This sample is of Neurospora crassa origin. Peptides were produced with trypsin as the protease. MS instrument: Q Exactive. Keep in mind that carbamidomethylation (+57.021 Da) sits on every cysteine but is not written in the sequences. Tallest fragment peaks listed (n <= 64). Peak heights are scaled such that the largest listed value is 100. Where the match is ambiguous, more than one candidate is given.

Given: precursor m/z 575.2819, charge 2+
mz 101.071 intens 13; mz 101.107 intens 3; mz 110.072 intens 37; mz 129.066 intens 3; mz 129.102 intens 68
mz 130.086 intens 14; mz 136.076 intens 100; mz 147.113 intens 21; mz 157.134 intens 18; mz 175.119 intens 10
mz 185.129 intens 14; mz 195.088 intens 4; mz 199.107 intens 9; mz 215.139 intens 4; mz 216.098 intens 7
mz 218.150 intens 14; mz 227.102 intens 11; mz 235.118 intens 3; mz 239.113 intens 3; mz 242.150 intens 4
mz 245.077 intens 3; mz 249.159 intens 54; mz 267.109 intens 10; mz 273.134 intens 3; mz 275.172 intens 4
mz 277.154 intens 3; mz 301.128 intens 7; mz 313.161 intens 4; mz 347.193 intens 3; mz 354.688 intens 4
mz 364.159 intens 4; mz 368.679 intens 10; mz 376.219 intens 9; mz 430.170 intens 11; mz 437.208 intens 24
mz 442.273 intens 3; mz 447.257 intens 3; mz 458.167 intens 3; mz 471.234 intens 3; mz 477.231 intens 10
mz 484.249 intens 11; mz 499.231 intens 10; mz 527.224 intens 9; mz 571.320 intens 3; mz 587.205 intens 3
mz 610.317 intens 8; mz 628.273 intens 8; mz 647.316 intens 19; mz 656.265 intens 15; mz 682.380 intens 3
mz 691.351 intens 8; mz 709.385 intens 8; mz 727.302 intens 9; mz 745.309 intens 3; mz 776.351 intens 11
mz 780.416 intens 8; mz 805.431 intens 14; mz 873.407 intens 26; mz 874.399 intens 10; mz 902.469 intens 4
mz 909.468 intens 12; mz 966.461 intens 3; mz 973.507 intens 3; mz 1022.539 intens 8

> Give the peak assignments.
- 147.11: y1
- 218.15: y2
- 347.19: y3
- 484.25: y4
- 647.32: y5
- 776.35: y6
- 873.41: y7
- 437.21: y7++
- 277.15: b2
- 129.10: y1-H2O
- 130.09: y1-NH3
- 249.16: a2
- 199.11: int PE-CO
- 227.10: int PE
- 239.11: int HE-CO
- 267.11: int HE
- 273.13: int YH-CO
- 301.13: int YH
- 430.17: int EYH
- 527.22: int PEYH
- 656.27: int PEYHE
- 727.30: int PEYHEA
- 101.11: Imm-K
- 110.07: Imm-H
- 136.08: Imm-Y

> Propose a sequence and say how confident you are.
YLPEYHEAK
ID confidence: 99%